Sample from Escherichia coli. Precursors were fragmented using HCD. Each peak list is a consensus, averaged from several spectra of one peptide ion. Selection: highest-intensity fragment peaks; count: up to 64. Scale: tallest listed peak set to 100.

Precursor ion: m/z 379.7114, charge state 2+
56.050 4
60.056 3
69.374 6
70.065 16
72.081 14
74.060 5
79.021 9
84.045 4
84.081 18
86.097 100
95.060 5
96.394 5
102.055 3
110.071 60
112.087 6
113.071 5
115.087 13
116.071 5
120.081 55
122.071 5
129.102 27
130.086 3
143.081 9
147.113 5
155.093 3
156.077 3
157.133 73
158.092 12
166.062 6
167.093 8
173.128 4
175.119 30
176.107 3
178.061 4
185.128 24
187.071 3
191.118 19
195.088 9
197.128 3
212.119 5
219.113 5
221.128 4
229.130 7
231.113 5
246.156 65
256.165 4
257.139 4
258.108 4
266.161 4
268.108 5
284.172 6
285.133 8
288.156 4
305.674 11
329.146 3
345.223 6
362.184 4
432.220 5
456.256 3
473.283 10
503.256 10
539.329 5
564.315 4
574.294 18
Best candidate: AIAAAEGR, firm, 99%
Elemental formula: C31H55N11O11; Monoisotopic mass: 757.4083 Da; Intensity explained: 37%; Protein match: Uncharacterized protein YahF (yahF, P77187)
Marked peaks: 175.119 is y1+, 432.220 is y4+, 503.256 is y5+, 574.294 is y6+, 185.128 is b2+, 256.165 is b3+, 158.092 is y1-NH3+, 157.133 is a2+, 258.108 is int. AEG, 329.146 is int. AAEG, 84.045 is imm. E-H2O, 86.097 is imm. L/I, 102.055 is imm. E, 112.087 is imm. R-NH3